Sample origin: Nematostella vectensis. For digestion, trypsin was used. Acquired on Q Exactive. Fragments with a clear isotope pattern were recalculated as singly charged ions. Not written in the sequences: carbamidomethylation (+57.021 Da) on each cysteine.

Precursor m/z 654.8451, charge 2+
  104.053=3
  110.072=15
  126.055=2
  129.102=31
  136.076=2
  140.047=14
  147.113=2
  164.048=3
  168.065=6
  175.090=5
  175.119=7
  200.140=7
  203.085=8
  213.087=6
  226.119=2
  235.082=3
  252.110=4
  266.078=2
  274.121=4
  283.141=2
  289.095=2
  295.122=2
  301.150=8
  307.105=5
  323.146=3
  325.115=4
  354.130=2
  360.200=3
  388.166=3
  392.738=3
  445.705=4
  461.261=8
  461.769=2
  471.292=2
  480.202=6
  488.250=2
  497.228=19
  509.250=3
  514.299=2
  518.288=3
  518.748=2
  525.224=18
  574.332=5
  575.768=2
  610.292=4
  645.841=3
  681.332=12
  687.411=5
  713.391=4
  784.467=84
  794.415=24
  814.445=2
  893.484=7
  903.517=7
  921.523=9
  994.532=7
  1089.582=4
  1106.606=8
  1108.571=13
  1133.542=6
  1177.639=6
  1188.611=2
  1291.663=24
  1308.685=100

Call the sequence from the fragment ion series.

Neutral mass 1307.676 Da (precursor m/z 654.8451, 2+).

With water plus a proton (19.018) as the starting point, the y ladder from the C-terminus reads:
y1 175.119: +156.101 = R
y3 360.200: +185.081 = a gap consistent with A + N, or G + Q
y5 574.332: +214.132 = a gap consistent with L/I + T
y6 687.411: +113.079 = L/I
y7 784.467: +97.056 = P
y8 921.523: +137.056 = H
y10 1106.606: +185.083 = a gap consistent with A + N, or G + Q
y11 1177.639: +71.033 = A
Remaining mass between the last y ion and MH+: 131.04 = M

The b series is read from the N-terminus and starts from a proton (1.007):
b2 203.085: +202.078 = a gap consistent with A + M, or D + S, or T + T
b3 274.121: +71.036 = A
b4 388.166: +114.045 = N
b5 525.224: +137.058 = H

The steps fix MAANHPL<214.132><185.081>R, where a mass stands for residues that they leave open. L = Leu or Ile.

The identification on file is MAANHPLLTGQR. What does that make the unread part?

- LT: calculated 214.132, observed 214.132
- GQ: calculated 185.080, observed 185.081
Its calculated mass is 1307.677 Da, and the precursor gives 1307.676.

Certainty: 99%
Assignments: prec = 1308.685; y7 = 784.467; a5 = 497.228; b5 = 525.224; immonium H = 110.072; y8 = 921.523; y10 = 1106.606; y8^2+ = 461.261; b2 = 203.085; y8-H2O = 903.517; y1 = 175.119; y11 = 1177.639; y5 = 574.332; a2 = 175.090; y6 = 687.411; y10-NH3 = 1089.582; b3 = 274.121; immonium M = 104.053; int(ANH) = 323.146; b4 = 388.166; y7^2+ = 392.738; y9^2+ = 518.288; prec-H2O^2+ = 645.841; y3 = 360.200